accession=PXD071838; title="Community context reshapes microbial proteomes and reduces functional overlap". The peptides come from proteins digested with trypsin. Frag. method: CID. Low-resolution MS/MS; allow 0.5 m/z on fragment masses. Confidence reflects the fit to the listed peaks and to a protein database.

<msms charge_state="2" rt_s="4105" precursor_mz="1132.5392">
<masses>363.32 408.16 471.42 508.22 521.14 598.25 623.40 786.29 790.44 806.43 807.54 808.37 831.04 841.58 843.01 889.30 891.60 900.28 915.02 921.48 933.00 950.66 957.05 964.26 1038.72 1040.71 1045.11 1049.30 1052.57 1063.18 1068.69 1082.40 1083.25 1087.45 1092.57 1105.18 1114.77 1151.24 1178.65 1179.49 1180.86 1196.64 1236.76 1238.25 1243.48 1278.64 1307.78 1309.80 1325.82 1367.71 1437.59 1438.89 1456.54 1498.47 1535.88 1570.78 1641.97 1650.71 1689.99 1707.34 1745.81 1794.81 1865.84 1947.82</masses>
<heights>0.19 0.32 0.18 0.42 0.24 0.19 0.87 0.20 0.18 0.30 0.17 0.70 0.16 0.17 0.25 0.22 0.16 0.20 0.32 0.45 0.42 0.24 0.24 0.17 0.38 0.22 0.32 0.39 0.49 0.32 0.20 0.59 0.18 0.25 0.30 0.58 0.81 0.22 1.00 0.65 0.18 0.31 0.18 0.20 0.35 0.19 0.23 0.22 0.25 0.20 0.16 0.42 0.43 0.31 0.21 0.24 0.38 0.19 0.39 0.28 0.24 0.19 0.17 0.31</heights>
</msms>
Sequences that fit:
* GELVASGDGSLVEEINAN[Deamidated]GFER, 0.98
Modifications: deamidation on N18
Molecular formula: C95H150N26O38
Calculated mass: 2263.0604 Da
Error: +1.5 ppm
Intensity explained: 21%
Backbone bonds with an ion: 11 of 21
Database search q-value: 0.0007
Protein match: Fe-S cluster assembly ATP-binding protein (SAMN02745229_02506, A0A1M5ZPH6)
Protein's organism: Butyrivibrio fibrisolvens
Observed mass: 2263.064 Da
Explained peaks: y4 at 508.22 | y5 at 623.40 | b9 at 786.29 | y7-18 at 790.44 | y7 at 808.37 | y8 at 921.48 | b13-18 at 1196.64 | y11 at 1278.64 | y14 at 1535.88 | b16 at 1570.78 | y15 at 1650.71 | y17 at 1794.81 | y18 at 1865.84